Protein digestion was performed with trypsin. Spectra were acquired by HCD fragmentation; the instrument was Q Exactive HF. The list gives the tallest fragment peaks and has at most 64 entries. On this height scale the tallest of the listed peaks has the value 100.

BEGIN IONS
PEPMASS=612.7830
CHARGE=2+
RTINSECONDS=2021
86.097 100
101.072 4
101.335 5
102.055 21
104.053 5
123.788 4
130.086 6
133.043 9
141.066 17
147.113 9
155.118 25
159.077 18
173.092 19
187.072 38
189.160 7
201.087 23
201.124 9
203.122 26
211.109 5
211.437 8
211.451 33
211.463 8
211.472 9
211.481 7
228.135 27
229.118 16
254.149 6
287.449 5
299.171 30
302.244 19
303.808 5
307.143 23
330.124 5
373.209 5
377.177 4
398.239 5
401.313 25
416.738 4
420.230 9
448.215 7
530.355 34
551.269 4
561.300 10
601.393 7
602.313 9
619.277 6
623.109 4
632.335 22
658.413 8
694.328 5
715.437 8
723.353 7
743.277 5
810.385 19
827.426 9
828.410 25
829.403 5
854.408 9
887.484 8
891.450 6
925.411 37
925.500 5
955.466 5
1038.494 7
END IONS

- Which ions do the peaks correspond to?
  L/I immonium at 86.097; E immonium at 102.055; M immonium at 104.053; y1-NH3 at 130.086; C(cam) immonium at 133.043; y1 at 147.113; a2 at 159.077; b2 at 187.072; y2 at 307.143; y3 at 420.230; y4 at 551.269; y6 at 723.353; y7 at 810.385; y8 at 925.411; y9 at 1038.494

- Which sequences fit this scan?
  {"GEIDSTAMLC[+57.0215]K": "high, 99%"}

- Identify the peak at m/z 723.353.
  What appears at m/z 723.353 is y6, namely the last 6 residues (TAMLCK), charge 1+.

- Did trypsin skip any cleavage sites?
  None were missed.

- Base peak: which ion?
  m/z 86.097 is assigned as L/I immonium, that is, the immonium ion of leucine or isoleucine.